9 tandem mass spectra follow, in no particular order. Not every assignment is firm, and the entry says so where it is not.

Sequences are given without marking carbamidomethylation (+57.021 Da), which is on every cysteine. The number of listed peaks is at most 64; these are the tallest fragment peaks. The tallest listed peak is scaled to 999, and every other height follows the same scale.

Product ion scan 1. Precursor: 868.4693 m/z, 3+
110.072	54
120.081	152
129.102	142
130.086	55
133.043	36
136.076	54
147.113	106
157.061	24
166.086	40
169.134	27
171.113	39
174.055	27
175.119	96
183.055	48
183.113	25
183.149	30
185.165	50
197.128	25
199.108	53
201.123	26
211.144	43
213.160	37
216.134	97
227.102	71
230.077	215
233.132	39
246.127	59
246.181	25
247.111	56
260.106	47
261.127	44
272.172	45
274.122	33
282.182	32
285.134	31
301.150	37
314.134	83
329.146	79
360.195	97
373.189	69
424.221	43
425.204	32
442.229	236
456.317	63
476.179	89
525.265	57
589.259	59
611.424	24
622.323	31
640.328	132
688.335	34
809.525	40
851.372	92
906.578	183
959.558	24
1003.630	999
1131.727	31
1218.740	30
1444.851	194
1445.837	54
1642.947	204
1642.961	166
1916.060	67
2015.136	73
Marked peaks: y9+ = 1003.63; internal-PESK = 442.23; b2+ = 230.08; y15+ = 1642.95; y13+ = 1444.85; y8+ = 906.58; internal-PTPESK = 640.33; internal-VM[Oxidation]L = 360.20; internal-SK = 216.13; y1+ = 175.12; b4+ = 476.18; internal-PES = 314.13; b3+ = 329.15; y18+ = 2015.14; internal-PE = 227.10; internal-LVC = 373.19; y17+ = 1916.06; internal-CI-CO = 246.13; b5+ = 589.26; b5-CH4SO+ = 525.27; internal-VM[Oxidation] = 247.11; internal-PT = 199.11; internal-LV-CO = 185.17; internal-VC = 260.11; internal-M[Oxidation]L = 261.13; internal-IP = 211.14; y7+ = 809.53; internal-PT-CO = 171.11; internal-M[Oxidation]L-CO = 233.13; internal-LV = 213.16; a3+ = 301.15; immonium C(cam) = 133.04; b6+ = 688.34; internal-CI = 274.12; internal-PTPE = 425.20; y10+ = 1131.73; internal-IP-CO = 183.15; y5+ = 611.42
Proposed peptide: NN[Deamidated]VM[Oxidation]LVCIPTPESKPPPTPILIR
Certainty: 0.60
Alternatives: N[Deamidated]NVM[Oxidation]LVCIPTPESKPPPTPILIR (prob. 0.35)
Neutral mass: 2602.386 Da

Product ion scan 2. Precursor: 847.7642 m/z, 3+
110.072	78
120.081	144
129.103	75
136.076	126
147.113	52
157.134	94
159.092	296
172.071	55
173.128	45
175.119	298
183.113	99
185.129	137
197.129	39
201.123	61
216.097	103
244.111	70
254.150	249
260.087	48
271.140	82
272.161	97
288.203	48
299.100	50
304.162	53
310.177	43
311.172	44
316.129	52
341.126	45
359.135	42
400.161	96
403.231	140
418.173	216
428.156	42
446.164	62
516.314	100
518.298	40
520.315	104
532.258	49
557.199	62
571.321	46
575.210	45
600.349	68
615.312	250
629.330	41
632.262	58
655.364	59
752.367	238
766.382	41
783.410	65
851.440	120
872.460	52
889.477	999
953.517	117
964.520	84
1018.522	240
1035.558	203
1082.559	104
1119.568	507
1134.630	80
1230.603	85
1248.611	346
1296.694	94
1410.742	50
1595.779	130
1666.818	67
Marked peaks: y1+ = 175.12; b3-H2O+ = 254.15; b2+ = 185.13; y8+ = 953.52; y9+ = 1082.56; b3+ = 272.16; a2+ = 157.13; y11+ = 1296.69; immonium H = 110.07; y6+ = 783.41; y12+ = 1410.74; y2+ = 288.20; y6-NH3+ = 766.38; y4+ = 518.30
Proposed peptide: LASQ[Deamidated]GCLQSALNTLEGIQHTELR as its M+1 isotope
Certainty: 0.40
Alternatives: LASQGCLQ[Deamidated]SALNTLEGIQHTELR as its M+1 isotope (prob. 0.30); LASQGCLQSALN[Deamidated]TLEGIQHTELR as its M+1 isotope (prob. 0.15)
Neutral mass: 2540.271 Da (M+1 peak)

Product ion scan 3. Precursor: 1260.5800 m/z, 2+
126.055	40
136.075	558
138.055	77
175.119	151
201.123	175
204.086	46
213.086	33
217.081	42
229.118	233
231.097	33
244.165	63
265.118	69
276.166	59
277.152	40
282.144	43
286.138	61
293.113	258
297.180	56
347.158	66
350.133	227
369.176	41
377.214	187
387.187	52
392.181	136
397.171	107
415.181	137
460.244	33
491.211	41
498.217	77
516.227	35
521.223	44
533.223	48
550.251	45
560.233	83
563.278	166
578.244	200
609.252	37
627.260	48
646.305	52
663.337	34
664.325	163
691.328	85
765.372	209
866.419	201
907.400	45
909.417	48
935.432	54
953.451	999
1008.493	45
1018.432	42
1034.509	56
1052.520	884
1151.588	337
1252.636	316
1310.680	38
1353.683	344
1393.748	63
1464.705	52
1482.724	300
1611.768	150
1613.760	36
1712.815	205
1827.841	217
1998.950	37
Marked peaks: y9+ = 953.45; y10+ = 1052.52; immonium Y = 136.08; y13+ = 1353.68; y11+ = 1151.59; y12+ = 1252.64; y14+ = 1482.72; internal-YE = 293.11; b2+ = 229.12; internal-YEG = 350.13; y17+ = 1827.84; y7+ = 765.37; y16+ = 1712.82; y8+ = 866.42; b5+ = 578.24; y3+ = 377.21; a2+ = 201.12; y5+ = 563.28; y6+ = 664.33; y1+ = 175.12; y15+ = 1611.77; internal-EGLD = 415.18; b3+ = 392.18; b6+ = 691.33; b5-H2O+ = 560.23; internal-YE-CO = 265.12; internal-GLD = 286.14; y2+ = 276.17; y10-H2O+ = 1034.51; y9-H2O+ = 935.43; internal-GLDT = 387.19; y14-H2O+ = 1464.71; a5+ = 550.25; b8+ = 907.40; b4+ = 521.22; b9-H2O+ = 1018.43; internal-DT = 217.08; internal-LY = 277.15; a6+ = 663.34; internal-TE-H2O = 213.09; internal-TE = 231.10
Proposed peptide: DLYEGLDTEETTVVSTTTGETTR as its M+2 isotope
Certainty: 0.90
Alternatives: nothing close
Monoisotopic mass: 2517.1606 Da
Neutral mass: 2519.145 Da (M+2 peak)

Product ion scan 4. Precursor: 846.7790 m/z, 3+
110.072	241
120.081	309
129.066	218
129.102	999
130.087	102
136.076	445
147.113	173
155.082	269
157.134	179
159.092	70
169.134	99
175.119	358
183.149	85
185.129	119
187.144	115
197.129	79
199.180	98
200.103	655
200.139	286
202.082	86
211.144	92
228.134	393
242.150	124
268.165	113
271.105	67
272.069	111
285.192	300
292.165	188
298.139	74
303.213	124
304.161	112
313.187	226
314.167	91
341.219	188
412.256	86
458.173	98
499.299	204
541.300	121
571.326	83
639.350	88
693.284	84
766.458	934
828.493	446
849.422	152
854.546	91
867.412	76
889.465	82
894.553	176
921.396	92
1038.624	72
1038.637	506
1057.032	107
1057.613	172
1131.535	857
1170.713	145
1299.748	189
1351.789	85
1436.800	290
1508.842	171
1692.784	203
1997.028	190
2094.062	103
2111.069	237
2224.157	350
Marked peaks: y7+ = 766.46; b3+ = 200.10; immonium Y = 136.08; y1+ = 175.12; a4+ = 285.19; y12+ = 1436.80; immonium H = 110.07; b4+ = 313.19; b2+ = 129.07; y4+ = 499.30; y17+ = 1997.03; y11+ = 1299.75; y8+ = 894.55; y9+ = 1057.61; b6+ = 541.30; internal-PGL = 268.17; y18-H2O+ = 2094.06
Proposed peptide: GAAILN[Deamidated]CDTIAHELYKPGLPLNR as its M+1 isotope
Certainty: 0.90
Alternatives: nothing close
Monoisotopic mass: 2536.3108 Da
Neutral mass: 2537.315 Da (M+1 peak)

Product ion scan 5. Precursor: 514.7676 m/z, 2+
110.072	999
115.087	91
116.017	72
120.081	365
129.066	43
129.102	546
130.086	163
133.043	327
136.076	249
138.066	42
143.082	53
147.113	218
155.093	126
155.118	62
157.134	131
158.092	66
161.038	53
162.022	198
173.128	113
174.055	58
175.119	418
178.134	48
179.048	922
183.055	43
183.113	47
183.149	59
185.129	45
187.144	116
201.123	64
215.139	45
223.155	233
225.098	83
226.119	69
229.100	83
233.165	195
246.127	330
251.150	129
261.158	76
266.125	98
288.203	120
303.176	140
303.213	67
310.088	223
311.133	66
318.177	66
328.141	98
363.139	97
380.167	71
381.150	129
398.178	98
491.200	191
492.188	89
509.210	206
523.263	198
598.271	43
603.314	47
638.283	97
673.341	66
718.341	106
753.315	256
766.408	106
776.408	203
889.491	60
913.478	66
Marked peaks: immonium H = 110.07; y1-H2O+ = 129.10; y1+ = 147.11; y1-NH3+ = 130.09; b2+ = 328.14; y2+ = 261.16; y3+ = 318.18; b6+ = 598.27
Proposed peptide: HW[Trp->Kynurenin]GGGVLGNK
Certainty: 0.75
Alternatives: nothing close
Neutral mass: 1027.521 Da

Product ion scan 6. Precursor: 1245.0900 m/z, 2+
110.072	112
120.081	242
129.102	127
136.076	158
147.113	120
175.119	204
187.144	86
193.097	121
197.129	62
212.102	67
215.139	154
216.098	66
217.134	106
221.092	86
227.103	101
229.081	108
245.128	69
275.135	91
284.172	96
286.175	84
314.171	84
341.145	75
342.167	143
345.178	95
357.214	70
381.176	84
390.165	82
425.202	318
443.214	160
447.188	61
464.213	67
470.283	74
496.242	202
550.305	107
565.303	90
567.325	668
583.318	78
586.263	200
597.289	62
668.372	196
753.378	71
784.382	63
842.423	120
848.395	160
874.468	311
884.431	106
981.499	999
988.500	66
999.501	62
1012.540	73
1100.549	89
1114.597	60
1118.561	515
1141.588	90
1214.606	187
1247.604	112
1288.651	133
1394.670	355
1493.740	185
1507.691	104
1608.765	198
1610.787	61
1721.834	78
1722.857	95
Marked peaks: y9+ = 981.50; y5+ = 567.33; y10+ = 1118.56; y12+ = 1394.67; internal-ETPP = 425.20; immonium F = 120.08; y1+ = 175.12; y14+ = 1608.77; y6+ = 668.37; y13+ = 1493.74; immonium Y = 136.08; a2+ = 193.10; immonium H = 110.07; y11+ = 1247.60; b14+ = 1507.69; y10-H2O+ = 1100.55; b2+ = 221.09; y15+ = 1721.83
Proposed peptide: GYDGVGAFLDVFEHPSETPPPTR as its M+1 isotope
Certainty: 0.99
Alternatives: nothing close
Monoisotopic mass: 2487.1707 Da
Neutral mass: 2488.165 Da (M+1 peak)

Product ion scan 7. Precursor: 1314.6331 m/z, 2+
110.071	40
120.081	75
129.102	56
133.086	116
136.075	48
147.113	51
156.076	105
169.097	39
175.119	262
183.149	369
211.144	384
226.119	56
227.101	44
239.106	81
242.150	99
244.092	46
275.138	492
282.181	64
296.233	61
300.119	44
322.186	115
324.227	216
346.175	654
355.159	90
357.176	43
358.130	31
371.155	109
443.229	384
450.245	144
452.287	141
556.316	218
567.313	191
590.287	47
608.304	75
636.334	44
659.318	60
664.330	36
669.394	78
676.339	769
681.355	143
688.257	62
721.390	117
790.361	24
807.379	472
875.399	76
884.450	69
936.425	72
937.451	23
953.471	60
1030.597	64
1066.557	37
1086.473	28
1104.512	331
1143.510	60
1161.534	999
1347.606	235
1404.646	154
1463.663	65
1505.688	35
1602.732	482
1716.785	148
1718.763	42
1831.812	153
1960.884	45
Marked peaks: y10+ = 1161.53; y5+ = 676.34; b3+ = 346.18; b2+ = 275.14; y14+ = 1602.73; y6+ = 807.38; b4+ = 443.23; internal-PI = 211.14; internal-PI-CO = 183.15; y9+ = 1104.51; y1+ = 175.12; y11+ = 1347.61; b5+ = 556.32; internal-PII = 324.23; internal-PIIQD = 567.31; y12+ = 1404.65; y16+ = 1831.81; y15+ = 1716.79; y3+ = 450.25; internal-PIIQDN = 681.36; internal-PIIQ = 452.29; y2+ = 322.19; internal-IQ = 242.15; internal-PEQ = 355.16; b6+ = 669.39; immonium F = 120.08; y7+ = 936.43; internal-API = 282.18; y5-NH3+ = 659.32; y10-H2O+ = 1143.51; internal-GPA = 226.12; internal-QD = 244.09; internal-PE = 227.10; internal-IQD = 357.18; internal-AP = 169.10; y13+ = 1505.69; y6-NH3+ = 790.36
Proposed peptide: [Formyl]-FVAPIIQDNPTGWGPAEMPEQFR
Certainty: 0.90
Alternatives: nothing close
Monoisotopic mass: 2627.2479 Da
Neutral mass: 2627.252 Da

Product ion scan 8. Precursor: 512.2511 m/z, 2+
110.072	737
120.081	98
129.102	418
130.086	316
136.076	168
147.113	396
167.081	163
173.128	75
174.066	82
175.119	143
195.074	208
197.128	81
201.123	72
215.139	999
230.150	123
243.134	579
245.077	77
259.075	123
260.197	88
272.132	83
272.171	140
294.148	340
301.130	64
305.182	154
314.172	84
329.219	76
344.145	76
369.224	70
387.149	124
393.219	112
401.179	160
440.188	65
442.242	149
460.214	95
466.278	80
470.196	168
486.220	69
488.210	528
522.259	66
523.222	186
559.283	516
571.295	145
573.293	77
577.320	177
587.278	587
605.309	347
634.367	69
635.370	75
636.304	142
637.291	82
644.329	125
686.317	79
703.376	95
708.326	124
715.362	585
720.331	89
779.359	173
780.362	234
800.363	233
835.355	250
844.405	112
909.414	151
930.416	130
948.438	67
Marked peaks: a2+ = 215.14; y7-CH4SO+ = 715.36; b2+ = 243.13; y1-H2O+ = 129.10; y1+ = 147.11; y2+ = 294.15; y1-NH3+ = 130.09; y7+ isotope = 780.36; y7+ = 779.36; y6-CH4SO+ = 644.33; y6+ = 708.33; internal-EAAD = 387.15; y2-CH4SO+ = 230.15; y3+ = 393.22; y8-CH4SO+ = 844.41; b3+ = 314.17; y5+ = 637.29; internal-DEV = 344.15; y3-CH4SO+ = 329.22; y4+ = 522.26
Proposed peptide: LEAADEVM[Oxidation]K as its M+2 isotope
Certainty: 0.99
Alternatives: nothing close
Monoisotopic mass: 1020.4798 Da
Neutral mass: 1022.488 Da (M+2 peak)

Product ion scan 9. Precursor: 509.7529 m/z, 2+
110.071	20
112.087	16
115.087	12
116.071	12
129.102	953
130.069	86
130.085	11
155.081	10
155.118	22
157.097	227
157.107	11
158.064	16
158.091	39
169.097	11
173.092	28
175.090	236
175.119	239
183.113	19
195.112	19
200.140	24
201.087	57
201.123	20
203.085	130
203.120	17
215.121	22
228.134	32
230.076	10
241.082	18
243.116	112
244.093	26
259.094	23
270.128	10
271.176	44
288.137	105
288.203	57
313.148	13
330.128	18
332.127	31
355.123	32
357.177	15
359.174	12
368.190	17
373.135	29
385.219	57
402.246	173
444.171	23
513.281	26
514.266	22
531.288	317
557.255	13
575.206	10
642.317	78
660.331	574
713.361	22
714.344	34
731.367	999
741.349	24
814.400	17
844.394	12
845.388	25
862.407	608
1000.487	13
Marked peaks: y6+ = 731.37; a2+ = 129.10; y7+ = 862.41; y5+ = 660.33; y4+ = 531.29; y1+ = 175.12; internal-MA-CO = 175.09; b2+ = 157.10; y3+ = 402.25; internal-MA = 203.09; b3+ = 288.14; y5-H2O+ = 642.32; y2+ = 288.20; y3-NH3+ = 385.22; internal-AE = 201.09; y2-NH3+ = 271.18; y1-NH3+ = 158.09; y6-NH3+ = 714.34; internal-NL = 228.13; internal-EEN-H2O = 355.12; internal-MAE = 332.13; internal-EEN = 373.14; internal-AE-CO = 173.09; y4-H2O+ = 513.28; internal-EN = 244.09; y7-NH3+ = 845.39; internal-NL-CO = 200.14; internal-EE = 259.09; internal-AEEN = 444.17; y4-NH3+ = 514.27; y6-H2O+ = 713.36; internal-AEE = 330.13; internal-EE-H2O = 241.08; immonium R-NH3 = 112.09; internal-ENL = 357.18; b8+ = 844.39; b4+ = 359.17; y1-H2O+ = 157.11; b3-H2O+ = 270.13
Proposed peptide: GVMAEENLR
Certainty: 0.99
Alternatives: nothing close
Monoisotopic mass: 1017.4913 Da
Neutral mass: 1017.491 Da
Peptide ends: one end was not made by the enzyme

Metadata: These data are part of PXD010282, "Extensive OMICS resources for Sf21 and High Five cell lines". Organisms in this study: Spodoptera frugiperda and Trichoplusia ni. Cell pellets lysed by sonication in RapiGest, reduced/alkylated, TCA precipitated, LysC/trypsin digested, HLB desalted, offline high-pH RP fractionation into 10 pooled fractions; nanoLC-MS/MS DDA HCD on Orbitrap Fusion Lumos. Protease used: trypsin. The peak lists were processed by MaxQuant, which moves fragments of known charge to their 1+ m/z.